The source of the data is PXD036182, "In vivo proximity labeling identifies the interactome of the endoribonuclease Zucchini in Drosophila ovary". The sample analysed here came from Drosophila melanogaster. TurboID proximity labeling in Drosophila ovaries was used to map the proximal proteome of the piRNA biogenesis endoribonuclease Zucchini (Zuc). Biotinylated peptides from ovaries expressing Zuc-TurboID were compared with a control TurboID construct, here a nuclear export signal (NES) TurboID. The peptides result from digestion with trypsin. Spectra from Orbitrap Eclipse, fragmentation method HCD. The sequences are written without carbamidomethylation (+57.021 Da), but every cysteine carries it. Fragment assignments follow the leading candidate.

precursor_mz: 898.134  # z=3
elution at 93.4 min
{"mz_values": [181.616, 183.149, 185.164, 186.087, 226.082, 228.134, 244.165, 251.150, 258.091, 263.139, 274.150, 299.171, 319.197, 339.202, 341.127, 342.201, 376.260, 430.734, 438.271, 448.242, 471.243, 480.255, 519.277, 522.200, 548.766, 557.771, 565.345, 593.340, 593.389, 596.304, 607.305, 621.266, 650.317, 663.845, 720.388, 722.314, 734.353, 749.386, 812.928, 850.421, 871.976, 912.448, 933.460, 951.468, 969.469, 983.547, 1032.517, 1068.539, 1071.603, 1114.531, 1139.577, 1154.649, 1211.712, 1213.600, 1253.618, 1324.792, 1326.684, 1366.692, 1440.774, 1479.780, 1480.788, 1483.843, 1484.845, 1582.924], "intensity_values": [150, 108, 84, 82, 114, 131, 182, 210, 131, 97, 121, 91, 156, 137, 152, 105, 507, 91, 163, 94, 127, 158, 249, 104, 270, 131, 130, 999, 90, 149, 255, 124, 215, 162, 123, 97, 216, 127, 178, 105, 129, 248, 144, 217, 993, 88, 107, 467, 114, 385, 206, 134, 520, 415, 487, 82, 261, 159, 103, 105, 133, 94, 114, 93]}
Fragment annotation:
| m/z | ion |
|---|---|
| 593.340 | b6 |
| 969.469 | y9 |
| 1253.618 | y12 |
| 1068.539 | y10 |
| 1213.600 | b11 |
| 1114.531 | b10 |
| 548.766 | b10-18^2+ |
| 1326.684 | b12 |
| 607.305 | b11^2+ |
| 519.277 | y5 |
| 912.448 | y8 |
| 951.468 | b9 |
| 734.353 | internal-PCTYVL |
| 650.317 | y6 |
| 251.150 | b2 |
| 1139.577 | y11 |
| 812.928 | b15^2+ |
| 663.845 | b12^2+ |
| 1366.692 | y13 |
| 480.255 | b5 |
| 319.197 | y3 |
| 933.460 | b9-18 |
| 1480.788 | y14 M+1 |
| 258.091 | internal-PC |
| 557.771 | b10^2+ |
| 228.134 | internal-IN |
| 565.345 | a6 |
| 749.386 | y7 |
| 621.266 | internal-PCTYV |
| 720.388 | b13^2+ |
| 1479.780 | y14 |
| 850.421 | b8 |
| 522.200 | internal-PCTY |
| 263.139 | internal-YV |
| 448.242 | y4 |
| 299.171 | internal-INA |
| 186.087 | internal-NA |
First choice: LHATGIPCTYVLINAVGYVMAEATK (almost certain, 99%)
Molecular formula: C121H194N30O35S2 | Theoretical neutral mass: 2691.3764 Da | Bonds covered: 18 of 24 | Species: Drosophila melanogaster